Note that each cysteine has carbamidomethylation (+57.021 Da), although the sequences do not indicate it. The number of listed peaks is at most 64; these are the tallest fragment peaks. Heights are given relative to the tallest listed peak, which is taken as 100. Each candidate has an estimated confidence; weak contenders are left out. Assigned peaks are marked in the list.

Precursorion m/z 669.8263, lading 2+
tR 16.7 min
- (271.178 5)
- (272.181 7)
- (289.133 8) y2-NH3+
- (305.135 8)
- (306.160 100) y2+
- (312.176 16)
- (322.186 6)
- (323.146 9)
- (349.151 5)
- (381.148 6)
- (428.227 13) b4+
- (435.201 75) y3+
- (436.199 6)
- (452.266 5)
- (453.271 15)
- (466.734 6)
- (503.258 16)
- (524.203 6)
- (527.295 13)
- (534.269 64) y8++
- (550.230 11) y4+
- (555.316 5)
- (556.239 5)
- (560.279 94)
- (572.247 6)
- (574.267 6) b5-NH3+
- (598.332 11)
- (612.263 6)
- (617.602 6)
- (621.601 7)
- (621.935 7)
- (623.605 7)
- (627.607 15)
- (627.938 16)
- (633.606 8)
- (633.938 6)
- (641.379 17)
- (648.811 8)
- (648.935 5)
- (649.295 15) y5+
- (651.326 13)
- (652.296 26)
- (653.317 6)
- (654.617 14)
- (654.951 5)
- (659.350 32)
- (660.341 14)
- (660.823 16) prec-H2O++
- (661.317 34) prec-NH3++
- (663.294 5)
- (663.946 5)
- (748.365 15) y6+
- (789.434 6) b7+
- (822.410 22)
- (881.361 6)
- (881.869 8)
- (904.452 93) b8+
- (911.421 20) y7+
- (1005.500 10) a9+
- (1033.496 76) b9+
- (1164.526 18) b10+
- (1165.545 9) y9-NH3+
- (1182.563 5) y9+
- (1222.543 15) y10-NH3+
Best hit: VGDRYVVDEMR
Assignment confidence: near certain
Next best: none close
Mods: none; Calculated monoisotopic mass: 1337.6398 Da; Precursor error: -1.3 ppm; Matched intensity: 54%; Backbone bonds with an ion: 9 of 10; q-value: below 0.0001; From protein: Phosphoglucosamine mutase (glmM, Q1D498); Location: 317-327; Precursor neutral mass: 1337.638 Da

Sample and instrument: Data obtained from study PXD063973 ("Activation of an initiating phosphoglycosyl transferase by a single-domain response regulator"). Sample species: Myxococcus xanthus DK 1622. Sample details: strain: DK1622 background; material: cells. Cleaved with trypsin. Mass spectrometer: Orbitrap Exploris 480. Fragmentation method: HCD.